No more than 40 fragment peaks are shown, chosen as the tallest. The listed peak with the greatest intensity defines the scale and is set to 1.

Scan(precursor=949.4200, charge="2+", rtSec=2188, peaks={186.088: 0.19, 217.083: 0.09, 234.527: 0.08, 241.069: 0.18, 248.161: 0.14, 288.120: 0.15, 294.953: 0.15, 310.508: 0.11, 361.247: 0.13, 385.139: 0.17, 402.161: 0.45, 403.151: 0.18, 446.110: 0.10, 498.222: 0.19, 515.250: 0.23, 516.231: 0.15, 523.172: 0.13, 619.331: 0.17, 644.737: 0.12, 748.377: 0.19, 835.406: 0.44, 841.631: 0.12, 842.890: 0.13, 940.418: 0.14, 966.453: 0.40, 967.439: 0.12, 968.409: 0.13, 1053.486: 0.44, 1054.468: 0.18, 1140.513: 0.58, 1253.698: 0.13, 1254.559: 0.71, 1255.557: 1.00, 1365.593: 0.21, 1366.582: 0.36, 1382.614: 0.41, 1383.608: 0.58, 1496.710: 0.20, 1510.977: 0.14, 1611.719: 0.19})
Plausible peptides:
* NATDLQ[+0.9840]NSSMSEEELTK, possible
* NATDLQN[+0.9840]SSMSEEELTK, possible
* N[+0.9840]ATDLQNSSMSEEELTK, unlikely
These differ only in where the modification sits.
Source protein: Peroxisomal biogenesis factor 19 (PEX19, P40855)
Protein positions: 139-155
Measured neutral mass: 1896.825 Da
Fragment matches, assuming the first:
1255.557: y11 isotope
1254.559: y11
1383.608: y12
1140.513: y10
402.161: b4
835.406: y7
1053.486: y9
966.453: y8
1366.582: y12-NH3
515.250: b5
1365.593: y12-H2O
1496.710: y13
186.088: b2
748.377: y6
1611.719: y14
498.222: b5-NH3
385.139: b4-NH3
619.331: y5
288.120: int ATD
248.161: y2
940.418: prec-H2O++
361.247: y3
217.083: int TD

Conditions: Taxonomy: Homo sapiens. For digestion, trypsin was used. The technique used to fragment the peptides was HCD.